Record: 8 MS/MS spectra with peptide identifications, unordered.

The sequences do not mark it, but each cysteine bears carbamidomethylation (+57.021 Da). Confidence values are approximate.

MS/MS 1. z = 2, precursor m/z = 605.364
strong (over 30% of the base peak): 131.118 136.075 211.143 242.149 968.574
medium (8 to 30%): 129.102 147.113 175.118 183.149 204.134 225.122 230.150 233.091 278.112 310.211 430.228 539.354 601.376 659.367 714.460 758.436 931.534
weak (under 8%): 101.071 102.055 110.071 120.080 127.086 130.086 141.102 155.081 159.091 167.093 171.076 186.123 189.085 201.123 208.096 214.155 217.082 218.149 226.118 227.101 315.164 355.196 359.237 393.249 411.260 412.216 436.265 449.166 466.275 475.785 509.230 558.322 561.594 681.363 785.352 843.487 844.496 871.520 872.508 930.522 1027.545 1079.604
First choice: LQPLVTKPEGK
Assignment confidence: 0.99
Share of listed intensity explained: 63%
Bonds covered: 8 of 10
Residues whose order the peaks leave open: L1-Q2, P8-E9
Annotation:
y9: 968.574
internal PL: 211.143
b2: 242.149
y4: 430.228
internal PL-CO: 183.149
y7: 758.436
y1-H2O: 129.102
y6: 659.367
b2-NH3: 225.122
internal PLV: 310.211
y2: 204.134
internal TK: 230.150
internal PLVTK: 539.354
y1: 147.113
internal PLVT: 411.260
y8: 871.520
y5: 558.322
y2-H2O: 186.123
y10-NH3: 1079.604
y1-NH3: 130.086
y4-H2O: 412.216
y9-H2O^2+: 475.785
imm Q: 101.071
y8^2+: 436.265
y3-H2O: 315.164
imm E: 102.055
a2: 214.155
internal PE: 227.101
internal VT: 201.123
internal QP: 226.118
internal KPE: 355.196

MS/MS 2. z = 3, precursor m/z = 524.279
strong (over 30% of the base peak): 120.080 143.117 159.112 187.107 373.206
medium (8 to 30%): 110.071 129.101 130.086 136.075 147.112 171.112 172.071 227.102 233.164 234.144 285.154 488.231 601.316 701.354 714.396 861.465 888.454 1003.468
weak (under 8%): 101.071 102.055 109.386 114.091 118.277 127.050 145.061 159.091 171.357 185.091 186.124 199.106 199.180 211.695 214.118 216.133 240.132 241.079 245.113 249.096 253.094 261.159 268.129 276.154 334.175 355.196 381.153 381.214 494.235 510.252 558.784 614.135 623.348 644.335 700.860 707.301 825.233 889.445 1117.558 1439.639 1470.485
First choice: AVNGLLDHQIEFSK
Assignment confidence: 0.99
Share of listed intensity explained: 42%
Bonds covered: 9 of 13
Residues whose order the peaks leave open: A1-V2, G4-L5, H8-I10
Annotation:
a2: 143.117
imm F: 120.080
y1: 147.112
y1-H2O: 129.101
b2: 171.112
imm H: 110.071
y1-NH3: 130.086
y2: 234.144
b3: 285.154
y7: 888.454
y8: 1003.468
internal LDHQ: 494.235
y3: 381.214
y2-H2O: 216.133
y12^2+: 700.860
y9^2+: 558.784
b3-NH3: 268.129
imm E: 102.055
y4: 510.252
imm Q: 101.071

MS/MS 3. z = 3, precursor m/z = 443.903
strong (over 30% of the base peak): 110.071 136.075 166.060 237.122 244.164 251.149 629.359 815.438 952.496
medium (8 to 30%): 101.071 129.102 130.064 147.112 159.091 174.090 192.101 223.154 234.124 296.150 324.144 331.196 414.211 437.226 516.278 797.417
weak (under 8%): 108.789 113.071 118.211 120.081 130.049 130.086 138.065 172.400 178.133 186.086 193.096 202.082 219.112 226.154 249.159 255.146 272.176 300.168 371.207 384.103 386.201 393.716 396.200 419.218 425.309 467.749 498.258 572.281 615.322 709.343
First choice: TYIHWLANSPK
Assignment confidence: 0.99
Share of listed intensity explained: 78%
Bonds covered: 7 of 10
Residues whose order the peaks leave open: T1-I3, A7-N8
Annotation:
a2: 237.122
imm H: 110.071
y7: 815.438
y8: 952.496
imm Y: 136.075
internal IH: 251.149
y6: 629.359
y2: 244.164
imm W: 159.091
y5: 516.278
internal HW: 324.144
y1-H2O: 129.102
internal IH-CO: 223.154
internal HW-CO: 296.150
y1: 147.112
y3: 331.196
internal IHW: 437.226
internal YIH: 414.211
y2-H2O: 226.154
y8-H2O^2+: 467.749
internal WL: 300.168
y1-NH3: 130.086
internal WL-CO: 272.176
internal NS: 202.082
internal AN: 186.086
internal WLA: 371.207
internal LANS: 386.201

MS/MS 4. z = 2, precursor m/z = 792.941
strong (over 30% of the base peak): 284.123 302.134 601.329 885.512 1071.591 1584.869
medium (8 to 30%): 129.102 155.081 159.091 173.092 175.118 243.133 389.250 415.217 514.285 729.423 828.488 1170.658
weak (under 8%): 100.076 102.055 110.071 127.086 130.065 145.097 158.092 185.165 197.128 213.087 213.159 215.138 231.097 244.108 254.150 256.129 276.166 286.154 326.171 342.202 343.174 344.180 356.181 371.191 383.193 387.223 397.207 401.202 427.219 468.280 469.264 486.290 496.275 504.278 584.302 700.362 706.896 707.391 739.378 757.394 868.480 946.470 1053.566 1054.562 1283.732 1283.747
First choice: ATELVWGVKPDLTR
Assignment confidence: 0.99
Share of listed intensity explained: 93%
Bonds covered: 12 of 13
Residues whose order the peaks leave open: A1-T2
Annotation:
y9: 1071.591
y8: 885.512
b3-H2O: 284.123
precursor: 1584.869
b3: 302.134
y5: 601.329
b4: 415.217
y10: 1170.658
y3: 389.250
y6: 729.423
b2-H2O: 155.081
b2: 173.092
y1: 175.118
y7: 828.488
internal EL: 243.133
imm W: 159.091
b5: 514.285
y11: 1283.747
a4: 387.223
b4-H2O: 397.207
imm E: 102.055
internal TEL: 344.180
a5: 486.290
internal VWG: 343.174
a2: 145.097
b5-H2O: 496.275
internal LT: 215.138
internal WG: 244.108
internal TE: 231.097
internal PD: 213.087
b6: 700.362
internal PDL: 326.171
y9-NH3: 1054.562
y5-NH3: 584.302
internal VW: 286.154
y12^2+: 706.896
internal ELV: 342.202
internal LT-H2O: 197.128
y8-NH3: 868.480
internal LV-CO: 185.165
internal LV: 213.159
y2: 276.166
y1-NH3: 158.092
b7-H2O: 739.378
y4: 504.278
internal PDLT: 427.219

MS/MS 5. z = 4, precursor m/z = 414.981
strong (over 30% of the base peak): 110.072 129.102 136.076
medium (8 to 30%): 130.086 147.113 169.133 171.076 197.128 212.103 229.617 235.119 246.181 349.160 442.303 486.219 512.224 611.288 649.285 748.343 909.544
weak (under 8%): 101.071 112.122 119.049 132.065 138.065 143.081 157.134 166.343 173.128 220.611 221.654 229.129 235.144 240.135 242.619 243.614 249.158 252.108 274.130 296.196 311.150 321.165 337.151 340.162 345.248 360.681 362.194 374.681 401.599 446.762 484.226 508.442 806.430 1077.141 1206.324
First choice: HPGGHYVPNQKPVVK
Assignment confidence: 0.99
Share of listed intensity explained: 83%
Bonds covered: 9 of 14
Residues whose order the peaks leave open: H1-P2, P8-K11
Annotation:
imm H: 110.072
y1-H2O: 129.102
imm Y: 136.076
b5: 486.219
y1: 147.113
internal VP: 197.128
y4: 442.303
internal VP-CO: 169.133
y1-NH3: 130.086
internal PN: 212.103
b6: 649.285
y2: 246.181
b7: 748.343
b4: 349.160
internal PGGHY: 512.224
y8: 909.544
b2: 235.119
internal PNQ: 340.162
y4^2+: 221.654
a4: 321.165
b5^2+: 243.614
imm Q: 101.071
b7^2+: 374.681
internal PVV: 296.196
y3: 345.248
y3^2+: 173.128
b3-H2O: 274.130
internal GGH: 252.108
y8-NH3^2+: 446.762

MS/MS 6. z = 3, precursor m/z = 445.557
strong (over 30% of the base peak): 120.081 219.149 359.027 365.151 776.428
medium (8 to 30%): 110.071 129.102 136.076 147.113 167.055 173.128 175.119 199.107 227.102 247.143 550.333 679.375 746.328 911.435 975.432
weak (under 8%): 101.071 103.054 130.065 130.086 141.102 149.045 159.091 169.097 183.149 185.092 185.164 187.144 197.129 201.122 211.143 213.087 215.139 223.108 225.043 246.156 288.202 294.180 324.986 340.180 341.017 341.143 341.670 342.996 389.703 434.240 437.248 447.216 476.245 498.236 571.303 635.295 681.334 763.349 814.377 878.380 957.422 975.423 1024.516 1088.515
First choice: FVLPDQHGM[Oxidation]FK
Assignment confidence: 0.99
Share of listed intensity explained: 44%
Bonds covered: 8 of 10
Residues whose order the peaks leave open: F1-V2, G8-M9
Annotation:
imm F: 120.081
a2: 219.149
y8: 975.432
y8-CH4SO: 911.435
y1-H2O: 129.102
y1: 147.113
b2: 247.143
imm H: 110.071
y6-NH3: 746.328
y1-NH3: 130.086
y4: 498.236
y7: 878.380
y7-CH4SO: 814.377
y5: 635.295
y4-CH4SO: 434.240
y9: 1088.515
y2: 294.180
y8-H2O: 957.422
internal PDQ: 341.143
y9-CH4SO: 1024.516
y6: 763.349
imm Q: 101.071

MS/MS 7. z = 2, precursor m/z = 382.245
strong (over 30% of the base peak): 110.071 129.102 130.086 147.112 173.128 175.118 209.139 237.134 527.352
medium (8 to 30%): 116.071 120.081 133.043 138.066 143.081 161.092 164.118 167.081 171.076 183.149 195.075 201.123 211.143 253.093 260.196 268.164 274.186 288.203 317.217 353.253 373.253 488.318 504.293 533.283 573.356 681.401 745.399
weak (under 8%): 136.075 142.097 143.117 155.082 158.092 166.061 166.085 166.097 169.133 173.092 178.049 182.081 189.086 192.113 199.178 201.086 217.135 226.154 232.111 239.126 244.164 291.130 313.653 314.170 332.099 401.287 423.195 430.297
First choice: HVPIGIK
Assignment confidence: 0.95
Share of listed intensity explained: 51%
Bonds covered: 5 of 6
Residues whose order the peaks leave open: H1-V2
Annotation:
a2: 209.139
imm H: 110.071
y1-H2O: 129.102
b2: 237.134
y5: 527.352
y1: 147.112
y1-NH3: 130.086
internal PIG: 268.164
y3: 317.217
internal PI-CO: 183.149
y2: 260.196
internal PI: 211.143
b5: 504.293
y4: 430.297

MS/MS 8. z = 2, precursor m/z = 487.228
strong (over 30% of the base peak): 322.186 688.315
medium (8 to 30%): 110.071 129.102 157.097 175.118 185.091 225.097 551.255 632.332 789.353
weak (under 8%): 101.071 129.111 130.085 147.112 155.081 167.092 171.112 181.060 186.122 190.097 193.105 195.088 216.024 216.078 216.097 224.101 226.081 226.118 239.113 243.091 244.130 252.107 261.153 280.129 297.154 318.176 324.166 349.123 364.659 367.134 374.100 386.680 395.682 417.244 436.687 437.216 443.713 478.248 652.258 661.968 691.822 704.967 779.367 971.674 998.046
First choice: SPTHNDFR
Assignment confidence: 0.99
Share of listed intensity explained: 62%
Bonds covered: 7 of 7
Residues whose order the peaks leave open: none
Annotation:
y2: 322.186
y5: 688.315
imm H: 110.071
a2: 157.097
y6: 789.353
y4: 551.255
y1: 175.118
b2: 185.091
internal TH: 239.113
y7^2+: 443.713
b6: 652.258
internal HND: 367.134
internal HN: 252.107
y3: 437.216

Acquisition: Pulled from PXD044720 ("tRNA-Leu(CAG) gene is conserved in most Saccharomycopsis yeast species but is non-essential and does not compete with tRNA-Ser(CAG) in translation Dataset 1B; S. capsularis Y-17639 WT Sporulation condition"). Source organism: Saccharomycopsis capsularis. The study asks whether the conserved tRNA-Leu(CAG) gene in Saccharomycopsis yeasts contributes to translation of CUG codons as leucine, particularly in sporulation genes. This dataset holds proteomic peak lists from wild-type S. capsularis grown under sporulation conditions, used to detect the amino acid at CUG codon sites. enzyme=trypsin. Run on Q Exactive. The peak lists were processed by MaxQuant, which moves fragments of known charge to their 1+ m/z.